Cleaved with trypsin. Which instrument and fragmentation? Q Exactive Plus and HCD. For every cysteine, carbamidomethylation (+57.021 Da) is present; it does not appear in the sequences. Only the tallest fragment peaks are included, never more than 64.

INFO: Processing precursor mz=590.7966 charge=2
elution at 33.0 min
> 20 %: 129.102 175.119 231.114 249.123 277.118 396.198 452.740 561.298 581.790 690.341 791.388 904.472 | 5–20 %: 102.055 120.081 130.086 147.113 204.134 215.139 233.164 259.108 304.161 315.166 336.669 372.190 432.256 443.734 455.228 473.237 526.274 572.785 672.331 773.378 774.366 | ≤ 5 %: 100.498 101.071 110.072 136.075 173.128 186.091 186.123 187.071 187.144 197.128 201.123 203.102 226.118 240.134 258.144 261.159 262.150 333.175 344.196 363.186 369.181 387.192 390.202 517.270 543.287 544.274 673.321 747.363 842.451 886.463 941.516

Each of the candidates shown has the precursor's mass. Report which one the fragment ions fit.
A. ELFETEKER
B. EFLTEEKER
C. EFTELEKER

EFLTEEKER, labeled B. Matched ions (b and y): 8 for A, 12 for B and 8 for C.

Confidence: firm
Ion assignments: a1 = 102.055; Imm-F = 120.081; y1 = 175.119; int(LT-CO) = 187.144; int(LT-H2O) = 197.128; int(LT) = 215.139; int(FL-CO) = 233.164; int(EK-H2O) = 240.134; a2 = 249.123; int(EK) = 258.144; b2-H2O = 259.108; int(FL) = 261.159; b2 = 277.118; y2 = 304.161; y5-H2O^2+ = 336.669; b3-H2O = 372.190; y6-H2O^2+ = 387.192; b3 = 390.202; y6^2+ = 396.198; y3 = 432.256; y7-H2O^2+ = 443.734; y7^2+ = 452.740; b4-H2O = 473.237; y8-H2O^2+ = 517.270; y8^2+ = 526.274; y4-H2O = 543.287; y4-NH3 = 544.274; y4 = 561.298; precursor-H2O^2+ = 581.790; y5-H2O = 672.331; y5-NH3 = 673.321; y5 = 690.341; y6-H2O = 773.378; y6-NH3 = 774.366; y6 = 791.388; y7-H2O = 886.463; y7 = 904.472